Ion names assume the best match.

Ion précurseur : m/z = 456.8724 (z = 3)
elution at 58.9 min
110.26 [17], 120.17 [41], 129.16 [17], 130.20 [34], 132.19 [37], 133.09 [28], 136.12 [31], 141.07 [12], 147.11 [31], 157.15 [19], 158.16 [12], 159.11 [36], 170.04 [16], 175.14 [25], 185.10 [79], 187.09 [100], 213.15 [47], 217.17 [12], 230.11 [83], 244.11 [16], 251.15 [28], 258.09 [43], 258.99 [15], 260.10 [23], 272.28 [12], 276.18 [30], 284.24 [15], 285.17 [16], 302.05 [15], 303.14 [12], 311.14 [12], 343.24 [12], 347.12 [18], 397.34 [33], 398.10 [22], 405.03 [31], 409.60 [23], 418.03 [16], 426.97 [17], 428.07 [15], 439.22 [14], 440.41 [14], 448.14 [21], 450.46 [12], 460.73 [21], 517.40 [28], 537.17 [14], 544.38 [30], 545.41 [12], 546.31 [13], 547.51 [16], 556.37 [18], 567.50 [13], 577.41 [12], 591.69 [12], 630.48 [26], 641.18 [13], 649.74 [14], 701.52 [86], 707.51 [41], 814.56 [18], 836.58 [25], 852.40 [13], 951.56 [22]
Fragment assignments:
147.11 → y1
260.10 → y2
397.34 → y3
544.38 → y4
707.51 → y5
836.58 → y6
951.56 → y7
556.37 → y8^2+
649.74 → y9^2+
258.09 → b2
129.16 → y1-H2O
230.11 → a2
110.26 → imm(H)
120.17 → imm(F)
136.12 → imm(Y)
159.11 → imm(W)
545.41 → y4 isotope
Peptide call: AWC[Carbamidomethyl]DEYFHLK - secure
Calculated monoisotopic mass: 1367.5969 Da
Precursor error: -1.1 ppm
Bond coverage: 9 of 9
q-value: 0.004
Neutral mass: 1367.595 Da
Order not fixed by the main ion series: none

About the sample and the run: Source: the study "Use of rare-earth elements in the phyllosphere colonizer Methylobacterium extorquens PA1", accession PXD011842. Sample from Methylorubrum extorquens PA1. Sample conditions: strain: PA1; material: bacterial cells. Cleaved with trypsin. Acquisition: HCD on Orbitrap Fusion. Expect fragment mass errors of up to 0.5 m/z.